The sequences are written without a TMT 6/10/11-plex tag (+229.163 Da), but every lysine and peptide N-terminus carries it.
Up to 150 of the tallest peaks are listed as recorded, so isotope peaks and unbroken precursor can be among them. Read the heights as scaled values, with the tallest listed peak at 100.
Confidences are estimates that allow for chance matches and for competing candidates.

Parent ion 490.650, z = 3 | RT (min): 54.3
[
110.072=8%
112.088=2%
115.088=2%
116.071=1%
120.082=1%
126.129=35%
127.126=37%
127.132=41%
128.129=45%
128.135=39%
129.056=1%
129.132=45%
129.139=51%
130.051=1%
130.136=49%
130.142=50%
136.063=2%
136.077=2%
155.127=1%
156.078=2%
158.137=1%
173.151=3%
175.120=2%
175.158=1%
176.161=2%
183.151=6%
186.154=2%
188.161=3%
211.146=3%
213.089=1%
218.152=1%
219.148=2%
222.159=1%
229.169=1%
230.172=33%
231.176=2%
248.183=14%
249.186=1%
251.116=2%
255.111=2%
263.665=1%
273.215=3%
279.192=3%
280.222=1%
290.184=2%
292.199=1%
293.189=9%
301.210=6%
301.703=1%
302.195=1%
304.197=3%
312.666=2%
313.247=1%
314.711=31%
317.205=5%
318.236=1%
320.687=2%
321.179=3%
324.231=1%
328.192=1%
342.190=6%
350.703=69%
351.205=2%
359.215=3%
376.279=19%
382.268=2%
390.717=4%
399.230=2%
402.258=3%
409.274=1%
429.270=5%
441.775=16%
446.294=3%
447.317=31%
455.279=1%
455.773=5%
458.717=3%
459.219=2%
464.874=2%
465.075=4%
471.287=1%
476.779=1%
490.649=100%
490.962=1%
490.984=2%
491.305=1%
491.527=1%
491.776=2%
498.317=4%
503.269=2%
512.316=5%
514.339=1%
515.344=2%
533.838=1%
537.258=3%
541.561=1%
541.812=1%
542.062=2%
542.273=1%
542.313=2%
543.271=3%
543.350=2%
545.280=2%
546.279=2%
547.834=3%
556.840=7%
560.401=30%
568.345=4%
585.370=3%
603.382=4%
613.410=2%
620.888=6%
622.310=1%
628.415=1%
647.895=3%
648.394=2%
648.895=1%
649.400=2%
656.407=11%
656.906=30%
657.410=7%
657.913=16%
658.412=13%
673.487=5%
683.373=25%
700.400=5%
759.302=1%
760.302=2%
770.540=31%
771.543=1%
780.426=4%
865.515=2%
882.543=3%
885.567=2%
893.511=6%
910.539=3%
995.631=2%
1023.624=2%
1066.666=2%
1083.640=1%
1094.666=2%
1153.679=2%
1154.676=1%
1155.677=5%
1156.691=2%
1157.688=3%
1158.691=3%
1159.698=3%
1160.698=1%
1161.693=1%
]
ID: AQRDPIIAK
Reliability: secure
Runners-up: none
PTMs: only the fixed ones | Calculated mass: 1468.9131 Da | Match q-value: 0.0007 | Organism: Homo sapiens | Cleavage: one end was not made by the enzyme | Stretches of unproven order: none
Ions assigned:
| m/z | ion |
|---|---|
| 490.65 | precursor+++ |
| 350.70 | b4++ |
| 129.14 | reporter ion |
| 130.14 | reporter ion |
| 130.14 | reporter ion |
| 128.13 | reporter ion |
| 129.13 | reporter ion |
| 127.13 | reporter ion |
| 128.14 | reporter ion |
| 127.13 | reporter ion |
| 126.13 | reporter ion |
| 230.17 | tag ion |
| 447.32 | y2 |
| 770.54 | y5 |
| 560.40 | y3 |
| 683.37 | b4-NH3 |
| 376.28 | y1 |
| 293.19 | b3++ |
| 342.19 | b4-NH3++ |
| 893.51 | b6-NH3 |
| 183.15 | int(PI-CO) |
| 301.21 | b1 |
| 455.77 | b6++ |
| 429.27 | b2 |
| 512.32 | b7++ |
| 700.40 | b4 |
| 673.49 | y4 |
| 568.35 | b3-NH3 |
| 780.43 | b5-NH3 |
| 390.72 | b5-NH3++ |
| 273.22 | a1 |
| 211.15 | int(PI) |
| 910.54 | b6 |
| 585.37 | b3 |
| 882.54 | a6 |
| 547.83 | b8++ |
| 399.23 | b5++ |
| 995.63 | a7 |
| 112.09 | Imm-R-NH3 |
| 885.57 | y6 |
| 490.98 | precursor+++ M+1 |
| 351.21 | b4++ M+1 |
| 1066.67 | a8 |
| 1023.62 | b7 |
| 1094.67 | b8 |
| 231.18 | tag ion M+1 |
| 213.09 | int(DP) |
| 324.23 | int(PII) |
| 771.54 | y5 M+1 |

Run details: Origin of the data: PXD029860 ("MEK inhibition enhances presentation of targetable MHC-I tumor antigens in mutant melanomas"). Species of origin: Homo sapiens. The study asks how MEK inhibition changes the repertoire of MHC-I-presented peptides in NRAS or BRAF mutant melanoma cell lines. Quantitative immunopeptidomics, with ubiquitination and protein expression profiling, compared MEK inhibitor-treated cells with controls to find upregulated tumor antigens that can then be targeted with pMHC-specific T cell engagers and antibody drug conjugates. Sample conditions: strain: SK-MEL-28; material: melanoma cells. Cleaved with trypsin. The fragmentation method was HCD, and the measurements were made on Orbitrap Exploris 480.